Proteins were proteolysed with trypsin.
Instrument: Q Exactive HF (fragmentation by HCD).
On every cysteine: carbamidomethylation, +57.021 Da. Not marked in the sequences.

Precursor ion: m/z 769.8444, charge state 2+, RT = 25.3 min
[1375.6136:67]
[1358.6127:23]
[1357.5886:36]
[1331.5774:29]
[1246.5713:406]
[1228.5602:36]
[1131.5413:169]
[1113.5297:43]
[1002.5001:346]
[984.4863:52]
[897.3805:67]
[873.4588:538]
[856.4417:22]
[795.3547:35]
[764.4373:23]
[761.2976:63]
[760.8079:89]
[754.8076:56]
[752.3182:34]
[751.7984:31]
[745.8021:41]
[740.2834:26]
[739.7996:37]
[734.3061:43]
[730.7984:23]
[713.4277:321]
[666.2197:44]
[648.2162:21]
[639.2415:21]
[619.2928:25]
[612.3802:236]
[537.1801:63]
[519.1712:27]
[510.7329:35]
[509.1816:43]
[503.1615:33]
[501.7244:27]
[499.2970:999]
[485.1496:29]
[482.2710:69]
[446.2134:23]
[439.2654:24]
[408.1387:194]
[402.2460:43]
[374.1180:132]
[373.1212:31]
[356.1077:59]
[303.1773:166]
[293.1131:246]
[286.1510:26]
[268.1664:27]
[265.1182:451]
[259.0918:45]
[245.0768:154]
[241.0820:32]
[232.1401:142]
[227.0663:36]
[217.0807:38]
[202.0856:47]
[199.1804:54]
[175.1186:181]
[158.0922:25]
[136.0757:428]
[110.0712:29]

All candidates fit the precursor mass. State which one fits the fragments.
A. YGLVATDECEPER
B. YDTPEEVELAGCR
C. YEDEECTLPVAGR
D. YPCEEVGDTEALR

Choice C, YEDEECTLPVAGR.

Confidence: secure, 99%
Peak labels:
- Imm-Y, 136.0757
- y1-NH3, 158.0922
- y1, 175.1186
- ED-CO internal, 217.0807
- ED-H2O internal, 227.0663
- y2, 232.1401
- EE-H2O internal, 241.0820
- ED internal, 245.0768
- EE internal, 259.0918
- a2, 265.1182
- PVA internal, 268.1664
- y3-NH3, 286.1510
- b2, 293.1131
- y3, 303.1773
- EDE-H2O internal, 356.1077
- EDE internal, 374.1180
- y4, 402.2460
- b3, 408.1387
- y5-NH3, 482.2710
- y5, 499.2970
- EDEE internal, 503.1615
- b4-H2O, 519.1712
- b4, 537.1801
- y6, 612.3802
- b5-H2O, 648.2162
- b5, 666.2197
- y7, 713.4277
- y8, 873.4588
- y9-H2O, 984.4863
- y9, 1002.5001
- y10-H2O, 1113.5297
- y10, 1131.5413
- y11-H2O, 1228.5602
- y11, 1246.5713
- y12-H2O, 1357.5886
- y12, 1375.6136